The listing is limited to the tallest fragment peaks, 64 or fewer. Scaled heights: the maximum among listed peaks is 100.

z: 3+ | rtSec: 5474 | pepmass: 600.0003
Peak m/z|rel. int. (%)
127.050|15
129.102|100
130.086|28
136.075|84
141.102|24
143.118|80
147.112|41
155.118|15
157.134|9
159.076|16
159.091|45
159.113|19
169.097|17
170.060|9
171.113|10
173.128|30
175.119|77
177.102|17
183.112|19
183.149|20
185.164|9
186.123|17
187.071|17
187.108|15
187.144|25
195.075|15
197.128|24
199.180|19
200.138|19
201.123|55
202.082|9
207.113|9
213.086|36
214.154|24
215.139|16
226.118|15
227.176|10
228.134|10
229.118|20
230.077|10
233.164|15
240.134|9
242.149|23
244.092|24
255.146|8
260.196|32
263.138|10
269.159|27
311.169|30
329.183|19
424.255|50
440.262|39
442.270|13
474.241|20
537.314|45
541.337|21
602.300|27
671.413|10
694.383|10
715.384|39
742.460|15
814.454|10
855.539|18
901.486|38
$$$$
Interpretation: [+57.0215]-LASIVEQVSVLQNQGR (very likely, 90%)
Chemical formula: C76H132N24O26
Theoretical neutral mass: 1796.9745 Da
Protein match: Delta-1-pyrroline-5-carboxylate synthase (ALDH18A1, P54886)
Protein's organism: Homo sapiens
Measured neutral mass: 1796.979 Da
Order taken from the database: E6-V8, N13-G15
Ions assigned: 143.118 a_1 | 171.113 b_1 | 175.119 y_1 | 214.154 a_2 | 242.149 b_2 | 311.169 b_3-H2O | 329.183 b_3 | 424.255 b_4-H2O | 442.270 b_4 | 474.241 y_4 | 541.337 b_5 | 602.300 y_5 | 715.384 y_6 | 814.454 y_7 | 901.486 y_8

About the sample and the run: Species sampled: Homo sapiens. Experimental condition: strain: UM-UC-3; material: cultured cells; genotype: HDAC5 overexpression (lentiviral); health: urothelial carcinoma; medium: DMEM GlutaMAX with 10% fetal calf serum. Proteins were digested with trypsin. Note that the data were acquired on Q Exactive with HCD fragmentation.